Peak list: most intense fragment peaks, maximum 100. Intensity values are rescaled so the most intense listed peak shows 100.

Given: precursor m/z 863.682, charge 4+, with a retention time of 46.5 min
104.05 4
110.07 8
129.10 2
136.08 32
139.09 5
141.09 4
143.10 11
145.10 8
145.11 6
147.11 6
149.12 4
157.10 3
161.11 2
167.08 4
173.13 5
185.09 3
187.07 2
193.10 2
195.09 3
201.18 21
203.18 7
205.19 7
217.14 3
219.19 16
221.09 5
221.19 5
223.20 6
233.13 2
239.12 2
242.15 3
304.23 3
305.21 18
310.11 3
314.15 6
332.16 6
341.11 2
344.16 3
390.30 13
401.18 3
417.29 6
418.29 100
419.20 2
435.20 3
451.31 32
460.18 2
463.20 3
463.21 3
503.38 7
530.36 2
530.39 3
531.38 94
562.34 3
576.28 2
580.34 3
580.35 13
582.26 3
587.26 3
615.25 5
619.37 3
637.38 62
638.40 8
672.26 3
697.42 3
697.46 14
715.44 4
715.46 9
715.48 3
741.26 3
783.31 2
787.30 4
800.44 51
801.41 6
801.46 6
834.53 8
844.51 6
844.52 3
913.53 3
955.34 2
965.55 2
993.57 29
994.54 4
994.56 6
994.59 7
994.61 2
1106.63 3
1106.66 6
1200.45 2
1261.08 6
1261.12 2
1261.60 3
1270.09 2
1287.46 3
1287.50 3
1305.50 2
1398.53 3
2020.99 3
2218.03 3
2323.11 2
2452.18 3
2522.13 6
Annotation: b1 at 418.29, b2 at 531.38, y3 at 637.38, y4 at 800.44, immonium Y at 136.08, y1 at 451.31, b6 at 993.57, whole tag at 305.21, b4-H2O at 697.46, y2 at 580.35, a1 at 390.30, b4 at 715.46, immonium H at 110.07, a2 at 503.38, b22-H2O++ at 1261.08, b22-NH3 at 2522.13, b7 at 1106.66, int(PSF) at 332.16, int(PSF-H2O) at 314.15, int(YG) at 221.09, int(PS-H2O) at 167.08, immonium M at 104.05, int(HG) at 195.09, y2-H2O at 562.34, int(PSFM) at 463.20, b16 at 2020.99, y5 at 913.53, b5-H2O at 844.52, int(IQ) at 242.15, int(PS-CO) at 157.10, int(PS) at 185.09, int(HGN[+0.9840]) at 310.11, y3-H2O at 619.37, b21 at 2452.18, int(GE) at 187.07, b20 at 2323.11, int(PSFMI) at 576.28, b22++ at 1270.09
ID: [+304.2054]-IIPSFMIQGGDFTHGN[+0.9840]GMGGESIYGEK[+304.2054]
Confidence in the match: 0.80
Could also be: none of these (0.20)
Neutral mass: 3450.699 Da

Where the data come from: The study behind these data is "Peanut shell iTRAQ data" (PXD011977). This sample is of Arachis hypogaea origin. Experimental condition: run type: fraction series; material: shell; extract: high-pH reversed-phase peptide fraction; itraq channels: mixed treatment conditions. Proteolysis was carried out with trypsin. Source instrument: TripleTOF 5600.